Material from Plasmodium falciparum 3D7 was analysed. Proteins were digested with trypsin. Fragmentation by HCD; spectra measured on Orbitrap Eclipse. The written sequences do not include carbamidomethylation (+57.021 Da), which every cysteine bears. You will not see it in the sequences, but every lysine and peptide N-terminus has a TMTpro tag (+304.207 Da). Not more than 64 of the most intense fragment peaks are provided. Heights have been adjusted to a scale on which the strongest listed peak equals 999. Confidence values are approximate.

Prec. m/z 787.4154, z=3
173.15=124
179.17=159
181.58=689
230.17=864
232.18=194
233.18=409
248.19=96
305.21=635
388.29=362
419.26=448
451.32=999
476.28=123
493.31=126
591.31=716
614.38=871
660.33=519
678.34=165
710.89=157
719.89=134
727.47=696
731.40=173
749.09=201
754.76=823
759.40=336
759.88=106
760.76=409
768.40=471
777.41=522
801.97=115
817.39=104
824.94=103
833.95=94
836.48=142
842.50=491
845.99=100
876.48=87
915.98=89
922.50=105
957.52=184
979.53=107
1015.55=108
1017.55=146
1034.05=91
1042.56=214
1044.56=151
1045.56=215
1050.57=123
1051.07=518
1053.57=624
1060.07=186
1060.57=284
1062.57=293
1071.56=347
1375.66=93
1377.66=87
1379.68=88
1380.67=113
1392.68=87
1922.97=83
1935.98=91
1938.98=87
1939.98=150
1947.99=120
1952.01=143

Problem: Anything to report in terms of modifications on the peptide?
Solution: Yes, this peptide carries phosphorylation on S4.

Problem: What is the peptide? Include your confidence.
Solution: NGDS(ph)VKNDDIYK, 0.99

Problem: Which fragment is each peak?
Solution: 305.21 -> intact tag, 419.26 -> b1, 451.32 -> y1, 476.28 -> b2, 591.31 -> b3, 614.38 -> y2, 660.33 -> b4-98, 710.89 -> b8-98^2, 727.47 -> y3, 754.76 -> precursor-98^3, 759.40 -> b5-98, 759.88 -> b8^2, 768.40 -> b9-98^2, 777.41 -> internal KNDD, 801.97 -> y8^2, 817.39 -> b9^2, 824.94 -> b10-98^2, 836.48 -> y9-98^2, 842.50 -> y4, 922.50 -> y11-98^2, 957.52 -> y5, 1071.56 -> y6

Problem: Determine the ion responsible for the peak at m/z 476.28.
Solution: mz=476.28; ion=b2; description=the first 2 residues (NG), charge 1+

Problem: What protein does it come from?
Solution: Probable cytosolic iron-sulfur protein assembly protein CIAO1 homolog (PF3D7_1209400, Q8I5V5), residues 234 to 245.